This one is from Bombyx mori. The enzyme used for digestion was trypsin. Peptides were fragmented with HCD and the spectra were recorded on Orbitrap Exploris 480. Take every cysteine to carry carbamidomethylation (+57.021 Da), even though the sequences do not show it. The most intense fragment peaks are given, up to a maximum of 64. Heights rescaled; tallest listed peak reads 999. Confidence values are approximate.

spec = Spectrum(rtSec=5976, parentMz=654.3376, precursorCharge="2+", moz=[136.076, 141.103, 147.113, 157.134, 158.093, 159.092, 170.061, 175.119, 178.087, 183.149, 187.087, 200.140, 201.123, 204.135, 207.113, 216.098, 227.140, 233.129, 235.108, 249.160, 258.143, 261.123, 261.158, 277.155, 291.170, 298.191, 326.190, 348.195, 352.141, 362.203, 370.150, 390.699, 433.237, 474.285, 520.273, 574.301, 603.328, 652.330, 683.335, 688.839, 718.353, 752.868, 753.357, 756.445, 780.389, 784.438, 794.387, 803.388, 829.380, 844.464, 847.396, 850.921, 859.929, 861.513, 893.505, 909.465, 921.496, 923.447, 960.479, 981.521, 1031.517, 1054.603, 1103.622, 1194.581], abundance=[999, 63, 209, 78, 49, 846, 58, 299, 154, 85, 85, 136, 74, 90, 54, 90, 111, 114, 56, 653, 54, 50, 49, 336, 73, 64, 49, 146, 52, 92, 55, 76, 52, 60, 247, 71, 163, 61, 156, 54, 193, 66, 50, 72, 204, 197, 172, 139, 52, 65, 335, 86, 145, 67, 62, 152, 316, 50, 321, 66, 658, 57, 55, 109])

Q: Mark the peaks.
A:
175.12 y1
474.29 y3
603.33 y4
718.35 y5
847.40 y6
960.48 y7
1031.52 y8
1194.58 y9
277.16 b2
348.20 b3
158.09 y1-NH3
829.38 y6-H2O
249.16 a2
207.11 int YA-CO
235.11 int YA
136.08 immonium Y
159.09 immonium W

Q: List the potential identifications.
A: LYALEDELWR
Certainty: 99%

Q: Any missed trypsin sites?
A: No missed cleavages.

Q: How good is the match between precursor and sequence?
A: The calculated m/z comes out at 654.3352, for an error of +3.7 ppm.

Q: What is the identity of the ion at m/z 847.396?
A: The peak at m/z 847.396 is assigned to y6, which represents the last 6 residues (EDELWR), charge 1+.

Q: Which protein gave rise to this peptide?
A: Uncharacterized protein (A0A8R1WGU3), residues 28 to 37.